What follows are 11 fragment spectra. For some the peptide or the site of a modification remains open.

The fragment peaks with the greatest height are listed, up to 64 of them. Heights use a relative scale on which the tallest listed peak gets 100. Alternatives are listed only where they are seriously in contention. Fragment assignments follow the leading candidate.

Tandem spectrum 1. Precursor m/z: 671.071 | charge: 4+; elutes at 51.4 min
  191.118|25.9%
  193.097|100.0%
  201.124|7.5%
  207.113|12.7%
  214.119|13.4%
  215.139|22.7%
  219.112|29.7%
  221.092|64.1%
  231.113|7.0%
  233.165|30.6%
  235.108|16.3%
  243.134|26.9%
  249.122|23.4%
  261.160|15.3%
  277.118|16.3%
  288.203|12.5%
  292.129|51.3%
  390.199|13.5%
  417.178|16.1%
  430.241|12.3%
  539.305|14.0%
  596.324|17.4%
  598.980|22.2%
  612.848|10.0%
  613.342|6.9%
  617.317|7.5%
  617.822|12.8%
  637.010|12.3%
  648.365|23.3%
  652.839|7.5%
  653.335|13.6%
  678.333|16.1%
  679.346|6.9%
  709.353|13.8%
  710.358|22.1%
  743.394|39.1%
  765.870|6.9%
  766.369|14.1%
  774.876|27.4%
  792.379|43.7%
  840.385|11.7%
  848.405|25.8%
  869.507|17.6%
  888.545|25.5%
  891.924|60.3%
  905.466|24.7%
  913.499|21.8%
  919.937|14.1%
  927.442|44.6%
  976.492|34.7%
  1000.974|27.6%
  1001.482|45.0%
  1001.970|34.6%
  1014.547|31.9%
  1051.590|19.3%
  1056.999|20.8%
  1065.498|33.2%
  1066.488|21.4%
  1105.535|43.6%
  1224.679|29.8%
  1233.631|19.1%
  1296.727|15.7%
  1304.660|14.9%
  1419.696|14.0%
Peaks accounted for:
678.333 y5
792.379 y6
905.466 y7
976.492 y8
1105.535 y9
1233.631 y10
617.317 y10^2
1304.660 y11
652.839 y11^2
1419.696 y12
710.358 y12^2
774.876 y13^2
848.405 y14^2
891.924 y15^2
927.442 y16^2
1000.974 y17^2
1065.498 y18^2
221.092 b2
292.129 b3
765.870 y13-H2O^2
766.369 y13-NH3^2
1056.999 y18-NH3^2
193.097 a2
191.118 int AF-CO
207.113 int YA-CO
215.139 int IE-CO
219.112 int AF
233.165 int FI-CO
235.108 int YA
243.134 int IE
249.122 int EF-CO
261.160 int FI
277.118 int EF
390.199 int FIE
1001.482 y17^2 13C
Assignment: GYAFIEFASFEDAKEALNSC(+57.02)NK(+14.02)R
Posterior probability: 0.75
Alternative assignments: GYAFIEFASFEDAKEALNSC(+57.02)NKR(+14.02) (0.10)
The doubt is over which residue is modified.
From protein: Nucleolin (NCL, P19338)

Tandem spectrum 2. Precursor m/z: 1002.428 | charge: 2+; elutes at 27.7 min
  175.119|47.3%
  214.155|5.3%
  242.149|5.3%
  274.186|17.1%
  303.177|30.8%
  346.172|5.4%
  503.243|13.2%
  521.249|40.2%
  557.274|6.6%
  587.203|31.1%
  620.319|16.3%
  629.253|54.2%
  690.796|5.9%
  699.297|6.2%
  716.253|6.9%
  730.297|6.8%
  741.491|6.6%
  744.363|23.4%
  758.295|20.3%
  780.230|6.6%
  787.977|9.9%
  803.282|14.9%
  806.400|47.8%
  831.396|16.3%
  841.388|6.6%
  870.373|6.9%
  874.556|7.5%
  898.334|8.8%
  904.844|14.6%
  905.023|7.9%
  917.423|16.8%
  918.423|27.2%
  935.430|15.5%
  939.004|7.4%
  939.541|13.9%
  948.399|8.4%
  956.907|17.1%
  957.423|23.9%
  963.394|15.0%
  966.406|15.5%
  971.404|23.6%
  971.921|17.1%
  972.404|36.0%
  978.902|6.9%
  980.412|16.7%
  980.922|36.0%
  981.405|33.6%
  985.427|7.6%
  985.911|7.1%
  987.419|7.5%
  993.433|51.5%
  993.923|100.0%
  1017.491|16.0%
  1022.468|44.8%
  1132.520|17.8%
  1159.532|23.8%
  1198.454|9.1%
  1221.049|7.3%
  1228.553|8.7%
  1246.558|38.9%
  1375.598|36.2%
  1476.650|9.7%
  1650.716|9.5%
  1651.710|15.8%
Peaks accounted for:
175.119 y1
274.186 y2
521.249 y4
620.319 y5
806.400 y6
935.430 y7
1022.468 y8
1159.532 y9
1246.558 y10
1375.598 y11
870.373 y14^2
629.253 b5
758.295 b6
1198.454 b10
503.243 y4-H2O
917.423 y7-H2O
918.423 y7-NH3
1228.553 y10-H2O
346.172 b3-H2O
730.297 a6
993.433 precursor-H2O^2
993.923 precursor-NH3^2
Assignment: YTVQDESHSEWVSC(+57.02)VR and a sodium ion in place of a proton (+21.982 Da), position not fixed by the fragments
Posterior probability: 0.90
Alternative assignments: none found
From protein: Small ribosomal subunit protein RACK1 (RACK1, P63244)

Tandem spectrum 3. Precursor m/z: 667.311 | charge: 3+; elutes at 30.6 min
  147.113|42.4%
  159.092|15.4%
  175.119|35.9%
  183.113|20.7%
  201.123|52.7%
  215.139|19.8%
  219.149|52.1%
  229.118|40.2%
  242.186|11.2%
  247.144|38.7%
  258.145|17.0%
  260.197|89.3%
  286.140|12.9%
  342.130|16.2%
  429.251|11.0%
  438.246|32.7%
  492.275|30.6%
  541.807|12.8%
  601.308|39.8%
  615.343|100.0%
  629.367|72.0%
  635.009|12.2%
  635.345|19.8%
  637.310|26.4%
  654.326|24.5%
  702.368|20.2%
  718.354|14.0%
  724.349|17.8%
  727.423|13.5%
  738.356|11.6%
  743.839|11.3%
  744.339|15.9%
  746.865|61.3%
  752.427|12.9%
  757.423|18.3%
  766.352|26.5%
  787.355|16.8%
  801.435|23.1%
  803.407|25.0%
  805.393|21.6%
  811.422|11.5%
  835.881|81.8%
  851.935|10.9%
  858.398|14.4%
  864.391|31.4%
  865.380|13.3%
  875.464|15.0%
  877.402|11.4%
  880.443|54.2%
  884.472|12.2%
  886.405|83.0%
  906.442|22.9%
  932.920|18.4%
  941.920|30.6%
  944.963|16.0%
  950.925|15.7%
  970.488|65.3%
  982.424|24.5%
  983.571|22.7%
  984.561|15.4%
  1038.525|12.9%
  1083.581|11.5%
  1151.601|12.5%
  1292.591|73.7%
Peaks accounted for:
175.119 y1
637.310 y4
766.352 y5
982.424 y7
1292.591 y11
743.839 y12^2
787.355 y13^2
835.881 y14^2
886.405 y15^2
950.925 y16^2
229.118 b2
877.402 y15-H2O^2
941.920 y16-H2O^2
201.123 a2
286.140 int TPS
159.092 imm. W
744.339 y12^2 13C
Assignment: VETPSH(+57.02)PGGVSEEFWER
Posterior probability: 0.75
Alternative assignments: none found

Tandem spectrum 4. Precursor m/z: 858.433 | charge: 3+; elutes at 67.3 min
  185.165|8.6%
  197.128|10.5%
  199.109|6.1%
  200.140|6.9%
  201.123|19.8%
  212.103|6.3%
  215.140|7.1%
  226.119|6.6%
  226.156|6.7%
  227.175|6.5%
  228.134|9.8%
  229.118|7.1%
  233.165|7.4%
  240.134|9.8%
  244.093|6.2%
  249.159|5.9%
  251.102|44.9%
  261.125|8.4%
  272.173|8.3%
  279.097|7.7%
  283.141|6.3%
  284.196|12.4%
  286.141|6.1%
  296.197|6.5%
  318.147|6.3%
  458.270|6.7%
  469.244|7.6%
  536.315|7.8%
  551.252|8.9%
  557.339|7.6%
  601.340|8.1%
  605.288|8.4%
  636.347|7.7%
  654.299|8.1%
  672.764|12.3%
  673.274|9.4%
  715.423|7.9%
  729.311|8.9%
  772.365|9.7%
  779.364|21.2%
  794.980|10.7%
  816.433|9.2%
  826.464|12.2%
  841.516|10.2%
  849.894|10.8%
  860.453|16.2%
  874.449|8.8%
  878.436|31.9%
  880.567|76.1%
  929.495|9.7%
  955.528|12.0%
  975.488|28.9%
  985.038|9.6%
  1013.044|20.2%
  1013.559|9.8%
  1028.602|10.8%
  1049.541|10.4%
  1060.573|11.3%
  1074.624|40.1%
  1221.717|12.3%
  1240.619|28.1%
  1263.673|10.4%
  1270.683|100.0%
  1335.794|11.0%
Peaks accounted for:
272.173 y2
458.270 y4
557.339 y5
880.567 y8
1074.624 y10
1221.717 y11
826.464 y15^2
279.097 b2
251.102 a2
318.147 int GLM(+15.99)
Assignment: DYNNSYYGLM(+15.99)LFGHPLLVSVPR selected as M+2
Posterior probability: 0.85
Alternative assignments: none found
Mods: oxidation on M10
Calculated monoisotopic mass: 2570.2628 Da
From protein: Ubiquitin carboxyl-terminal hydrolase 11 (USP11, P51784)

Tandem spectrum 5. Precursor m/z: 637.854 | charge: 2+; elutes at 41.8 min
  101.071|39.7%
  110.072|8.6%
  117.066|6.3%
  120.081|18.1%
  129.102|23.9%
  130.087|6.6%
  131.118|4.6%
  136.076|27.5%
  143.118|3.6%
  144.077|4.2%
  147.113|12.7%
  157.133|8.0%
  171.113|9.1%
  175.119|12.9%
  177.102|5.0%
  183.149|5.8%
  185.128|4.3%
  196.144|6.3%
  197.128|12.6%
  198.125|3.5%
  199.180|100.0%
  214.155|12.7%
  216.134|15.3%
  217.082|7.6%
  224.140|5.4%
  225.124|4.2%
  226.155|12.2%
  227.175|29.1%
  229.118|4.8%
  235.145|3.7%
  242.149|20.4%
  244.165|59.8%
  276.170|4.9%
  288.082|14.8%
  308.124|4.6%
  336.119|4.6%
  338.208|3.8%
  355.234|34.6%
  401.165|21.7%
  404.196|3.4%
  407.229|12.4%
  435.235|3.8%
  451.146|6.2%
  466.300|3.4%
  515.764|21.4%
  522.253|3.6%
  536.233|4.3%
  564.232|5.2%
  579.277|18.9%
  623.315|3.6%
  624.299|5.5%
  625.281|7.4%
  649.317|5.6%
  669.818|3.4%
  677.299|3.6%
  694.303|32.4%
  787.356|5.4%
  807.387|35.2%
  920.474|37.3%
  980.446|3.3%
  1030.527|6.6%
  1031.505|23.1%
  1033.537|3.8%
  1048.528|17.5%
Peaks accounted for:
147.113 y1
244.165 y2
407.229 y3
579.277 y4
694.303 y5
807.387 y6
404.196 y6^2
920.474 y7
1048.528 y8
227.175 b2
355.234 b3
129.102 y1-H2O
130.087 y1-NH3
226.155 y2-H2O
1030.527 y8-H2O
1031.505 y8-NH3
515.764 y8-H2O^2
338.208 b3-NH3
199.180 a2
214.155 int IQ-CO
229.118 int LD
242.149 int IQ
288.082 int DD(+57.02)
308.124 int D(+57.02)Y-CO
336.119 int D(+57.02)Y
401.165 int LDD(+57.02)
451.146 int DD(+57.02)Y
564.232 int LDD(+57.02)Y
101.071 imm. Q
136.076 imm. Y
Assignment: IIQLLDD(+57.02)YPK
Posterior probability: 0.60
Alternative assignments: IIQLLD(+57.02)DYPK (0.10)
The doubt is over which residue is modified.

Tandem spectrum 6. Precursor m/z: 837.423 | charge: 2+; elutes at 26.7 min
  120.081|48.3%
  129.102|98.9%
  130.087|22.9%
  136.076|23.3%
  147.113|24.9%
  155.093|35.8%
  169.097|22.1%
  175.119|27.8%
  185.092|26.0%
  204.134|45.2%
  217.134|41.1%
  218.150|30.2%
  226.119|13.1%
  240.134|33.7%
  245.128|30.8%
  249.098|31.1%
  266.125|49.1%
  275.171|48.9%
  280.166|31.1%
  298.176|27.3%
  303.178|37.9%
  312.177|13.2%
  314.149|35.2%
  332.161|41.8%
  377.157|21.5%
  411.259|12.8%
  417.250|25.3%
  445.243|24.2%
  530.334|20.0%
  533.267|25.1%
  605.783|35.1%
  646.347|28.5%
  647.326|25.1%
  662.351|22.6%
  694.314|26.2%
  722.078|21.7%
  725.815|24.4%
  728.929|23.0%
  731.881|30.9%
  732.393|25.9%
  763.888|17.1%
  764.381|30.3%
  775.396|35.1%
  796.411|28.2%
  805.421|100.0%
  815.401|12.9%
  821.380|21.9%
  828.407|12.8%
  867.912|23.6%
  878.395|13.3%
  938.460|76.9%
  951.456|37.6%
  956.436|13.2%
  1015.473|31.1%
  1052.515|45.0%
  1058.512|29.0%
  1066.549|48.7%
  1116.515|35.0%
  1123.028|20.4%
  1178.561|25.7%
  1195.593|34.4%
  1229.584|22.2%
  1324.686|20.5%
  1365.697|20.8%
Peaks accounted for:
147.113 y1
218.150 y2
821.380 y7
1015.473 y8
1116.515 y9
1229.584 y10
763.888 y13^2
245.128 b2
332.161 b3
445.243 b4
764.381 b13^2
129.102 y1-H2O
130.087 y1-NH3
1052.515 y9-CH4SO
1324.686 y11-H2O
314.149 b3-H2O
217.134 a2
417.250 a4
805.421 precursor-CH4SO^2
828.407 precursor-H2O^2
280.166 int PSL-H2O
298.176 int PSL
411.259 int PSLL
120.081 imm. F
Assignment: FPSLLTH(+57.02)NENM(+15.99)VAK
Posterior probability: 0.60
Alternative assignments: FPSLLTHNE(+57.02)NM(+15.99)VAK (0.10)
The doubt is over which residue is modified.

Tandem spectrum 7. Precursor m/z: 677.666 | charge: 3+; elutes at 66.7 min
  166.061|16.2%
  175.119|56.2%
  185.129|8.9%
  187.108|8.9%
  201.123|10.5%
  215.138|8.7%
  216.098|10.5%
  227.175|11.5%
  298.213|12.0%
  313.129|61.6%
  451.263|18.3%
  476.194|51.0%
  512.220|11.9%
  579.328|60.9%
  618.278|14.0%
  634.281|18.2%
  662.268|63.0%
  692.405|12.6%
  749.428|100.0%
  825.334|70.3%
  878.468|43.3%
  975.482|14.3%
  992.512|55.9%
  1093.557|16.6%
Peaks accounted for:
175.119 y1
451.263 y3
579.328 y4
692.405 y5
749.428 y6
878.468 y7
992.512 y8
1093.557 y9
166.061 b1
313.129 b2
476.194 b3
662.268 b4
825.334 b5
975.482 y8-NH3
215.138 int LT
216.098 int TN
Assignment: (+27.99)-HFYWYLTNEGIQYLR
Posterior probability: 0.90
Alternative assignments: none found
Mods: formylation on the N-terminus
Calculated monoisotopic mass: 2029.9686 Da
From protein: Small ribosomal subunit protein eS10 (RPS10, P46783)

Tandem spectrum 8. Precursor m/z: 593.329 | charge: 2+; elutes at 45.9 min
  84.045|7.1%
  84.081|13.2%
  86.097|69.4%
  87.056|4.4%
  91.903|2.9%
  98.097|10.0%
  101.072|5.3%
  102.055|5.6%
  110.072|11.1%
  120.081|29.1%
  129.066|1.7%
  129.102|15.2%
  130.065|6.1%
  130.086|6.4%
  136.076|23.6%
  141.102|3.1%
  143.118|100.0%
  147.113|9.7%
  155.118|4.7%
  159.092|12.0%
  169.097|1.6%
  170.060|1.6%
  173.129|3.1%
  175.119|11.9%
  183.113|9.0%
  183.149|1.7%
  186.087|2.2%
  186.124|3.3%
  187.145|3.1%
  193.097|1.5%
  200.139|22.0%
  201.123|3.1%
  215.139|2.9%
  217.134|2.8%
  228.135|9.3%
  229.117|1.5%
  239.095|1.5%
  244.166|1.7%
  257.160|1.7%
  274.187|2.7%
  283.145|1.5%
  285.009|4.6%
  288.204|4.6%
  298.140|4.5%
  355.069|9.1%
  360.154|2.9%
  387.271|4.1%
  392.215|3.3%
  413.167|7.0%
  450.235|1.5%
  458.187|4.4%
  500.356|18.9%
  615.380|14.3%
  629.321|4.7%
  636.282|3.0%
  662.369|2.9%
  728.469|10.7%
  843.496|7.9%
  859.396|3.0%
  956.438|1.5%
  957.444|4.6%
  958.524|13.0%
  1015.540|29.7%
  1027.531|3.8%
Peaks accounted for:
175.119 y1
274.187 y2
387.271 y3
500.356 y4
615.380 y5
728.469 y6
843.496 y7
958.524 y8
1015.540 y9
228.135 b2
458.187 b4
257.160 y2-NH3
143.118 a1
200.139 a2
201.123 int DI-CO
229.117 int DI
86.097 imm. L/I
Assignment: (+57.02)-LGDDIDLIVR
Posterior probability: 0.85
Alternative assignments: none found
Mods: carbamidomethylation on the N-terminus
Calculated monoisotopic mass: 1184.6401 Da
From protein: Eukaryotic translation initiation factor 3 subunit D (EIF3D, O15371)

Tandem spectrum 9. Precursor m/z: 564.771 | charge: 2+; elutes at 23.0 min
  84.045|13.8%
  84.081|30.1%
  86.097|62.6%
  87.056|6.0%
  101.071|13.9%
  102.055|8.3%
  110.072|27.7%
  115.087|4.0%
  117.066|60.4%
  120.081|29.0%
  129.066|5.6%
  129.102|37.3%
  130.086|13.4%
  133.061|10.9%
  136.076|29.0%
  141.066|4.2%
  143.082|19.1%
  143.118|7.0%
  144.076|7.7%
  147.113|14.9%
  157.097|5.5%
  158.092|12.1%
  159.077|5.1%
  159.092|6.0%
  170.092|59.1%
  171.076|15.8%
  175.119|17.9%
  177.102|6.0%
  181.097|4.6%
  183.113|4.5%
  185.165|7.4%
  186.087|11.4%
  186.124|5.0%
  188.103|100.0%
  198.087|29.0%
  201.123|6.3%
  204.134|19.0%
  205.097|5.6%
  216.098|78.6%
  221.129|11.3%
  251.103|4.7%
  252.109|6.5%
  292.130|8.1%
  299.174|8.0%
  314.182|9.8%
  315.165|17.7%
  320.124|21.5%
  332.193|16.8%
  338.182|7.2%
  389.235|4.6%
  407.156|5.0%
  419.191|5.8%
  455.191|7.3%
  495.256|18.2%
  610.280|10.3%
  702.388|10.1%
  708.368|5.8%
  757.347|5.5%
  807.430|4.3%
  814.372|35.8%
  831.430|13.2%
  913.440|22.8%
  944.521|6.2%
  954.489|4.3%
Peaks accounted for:
147.113 y1
204.134 y2
332.193 y3
495.256 y4
610.280 y5
757.347 y6
814.372 y7
913.440 y8
216.098 b2
315.165 b3
129.102 y1-H2O
130.086 y1-NH3
186.124 y2-H2O
314.182 y3-H2O
198.087 b2-H2O
117.066 a1
188.103 a2
157.097 int VG
158.092 int QG-CO
177.102 int GF-CO
186.087 int QG
205.097 int GF
292.130 int YQ
320.124 int GFD
407.156 int DYQ
419.191 int VGFD
84.045 imm. Q-NH3
84.081 imm. K-NH3
101.071 imm. Q
120.081 imm. F
136.076 imm. Y
Assignment: (+57.02)-SAVGFDYQGK
Posterior probability: 0.70
Alternative assignments: none found

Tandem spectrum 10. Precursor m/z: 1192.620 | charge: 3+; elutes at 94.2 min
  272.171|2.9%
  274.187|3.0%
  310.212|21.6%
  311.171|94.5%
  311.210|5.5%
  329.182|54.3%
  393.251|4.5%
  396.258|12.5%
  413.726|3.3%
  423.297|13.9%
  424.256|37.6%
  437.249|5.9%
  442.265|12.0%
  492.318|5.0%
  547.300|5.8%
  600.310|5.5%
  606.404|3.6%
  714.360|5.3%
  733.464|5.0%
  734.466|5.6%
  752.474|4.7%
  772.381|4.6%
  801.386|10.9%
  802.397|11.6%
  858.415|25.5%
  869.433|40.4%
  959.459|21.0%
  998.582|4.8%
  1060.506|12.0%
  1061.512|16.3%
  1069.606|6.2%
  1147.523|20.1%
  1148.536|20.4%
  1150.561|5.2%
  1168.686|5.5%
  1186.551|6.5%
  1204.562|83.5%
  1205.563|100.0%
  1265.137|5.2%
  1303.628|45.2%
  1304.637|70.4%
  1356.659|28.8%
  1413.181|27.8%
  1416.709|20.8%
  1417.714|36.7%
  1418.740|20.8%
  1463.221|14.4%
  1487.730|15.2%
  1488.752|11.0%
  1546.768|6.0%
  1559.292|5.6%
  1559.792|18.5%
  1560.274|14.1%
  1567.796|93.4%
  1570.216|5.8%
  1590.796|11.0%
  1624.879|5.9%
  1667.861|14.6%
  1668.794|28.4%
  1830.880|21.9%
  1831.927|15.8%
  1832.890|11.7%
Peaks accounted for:
274.187 y2
437.249 y3
600.310 y4
714.360 y5
801.386 y6
858.415 y7
959.459 y8
1060.506 y9
1147.523 y10
1204.562 y11
1303.628 y12
1416.709 y13
1487.730 y14
1830.880 y17
1356.659 y25^2
1413.181 y26^2
1567.796 y29^2
1667.861 y31^2
329.182 b3
442.265 b4
1186.551 y11-H2O
1559.292 y29-NH3^2
311.171 b3-H2O
424.256 b4-H2O
733.464 b7-H2O
310.212 int PLV
423.297 int IPLV
1148.536 y10 13C
1205.563 y11 13C
1304.637 y12 13C
1559.792 y29-NH3^2 13C
Assignment: IQSIPLVIGQFLEAVDQNTAIVGSTTGSNYYVR + a sodium ion in place of a proton (+21.982 Da) (site open)
Posterior probability: 0.90
Alternative assignments: none found
From protein: 26S proteasome regulatory subunit 6B (PSMC4, P43686)

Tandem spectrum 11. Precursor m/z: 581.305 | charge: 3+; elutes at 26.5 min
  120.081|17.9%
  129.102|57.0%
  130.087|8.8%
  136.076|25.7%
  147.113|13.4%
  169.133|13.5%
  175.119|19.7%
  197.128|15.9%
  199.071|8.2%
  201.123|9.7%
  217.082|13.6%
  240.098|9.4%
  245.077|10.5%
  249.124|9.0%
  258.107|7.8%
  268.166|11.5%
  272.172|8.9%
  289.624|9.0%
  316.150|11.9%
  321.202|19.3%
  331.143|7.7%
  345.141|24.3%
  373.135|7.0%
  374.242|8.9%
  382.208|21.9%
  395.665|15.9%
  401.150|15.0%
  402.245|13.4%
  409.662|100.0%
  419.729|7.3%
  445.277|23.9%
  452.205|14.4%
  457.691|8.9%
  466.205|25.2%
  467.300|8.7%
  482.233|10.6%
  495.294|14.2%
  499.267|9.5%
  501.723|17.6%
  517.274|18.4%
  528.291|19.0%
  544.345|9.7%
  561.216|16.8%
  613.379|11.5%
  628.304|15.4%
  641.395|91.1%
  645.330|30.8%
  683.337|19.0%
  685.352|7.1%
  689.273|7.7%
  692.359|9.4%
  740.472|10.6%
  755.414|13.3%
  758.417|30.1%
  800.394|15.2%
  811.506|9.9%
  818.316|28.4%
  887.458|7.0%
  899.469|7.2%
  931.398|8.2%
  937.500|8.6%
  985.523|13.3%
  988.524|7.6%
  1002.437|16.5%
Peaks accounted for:
147.113 y1
374.242 y3
445.277 y4
544.345 y5
641.395 y6
321.202 y6^2
740.472 y7
811.506 y8
561.216 b4
689.273 b5
345.141 b5^2
818.316 b6
409.662 b6^2
931.398 b7
466.205 b7^2
1002.437 b8
501.723 b8^2
129.102 y1-H2O
130.087 y1-NH3
401.150 b6-NH3^2
457.691 b7-NH3^2
169.133 int VP-CO
197.128 int VP
240.098 int QE-H2O
258.107 int QE
268.166 int AVP
382.208 int PVAN
495.294 int PVANL
Assignment: (+57.02)-NHDHQEIAVPVANLK
Posterior probability: 0.45
Alternative assignments: NH(+57.02)DHQEIAVPVANLK (0.15); NHDH(+57.02)QEIAVPVANLK (0.10)
The doubt is over which residue is modified.

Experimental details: The analysed material came from Homo sapiens. The study asks how SIRT6 and the anaphase-promoting complex (APC/C) regulate each other during mitosis. HEK293T cells stably expressing FLAG-tagged SIRT6 or an empty vector were arrested in mitosis with paclitaxel, and anti-FLAG immunoprecipitates were analysed by affinity purification mass spectrometry to find SIRT6 interaction partners. Paclitaxel-arrested 293T cells lysed, anti-FLAG immunoprecipitation, SDS-PAGE, in-gel tryptic digestion; nano-LC C18 120 min gradient, Q Exactive HF-X DDA, ion trap CID MS/MS; Sequest HT/Proteome Discoverer and SAINT scoring. Recorded for this sample: strain: HEK293T; material: cells; treatment: paclitaxel (mitotic arrest); time: mitosis; medium: DMEM with 10% fetal bovine serum; extract: anti-FLAG immunoprecipitation, in-gel digest. enzyme=trypsin. The fragments were produced by HCD.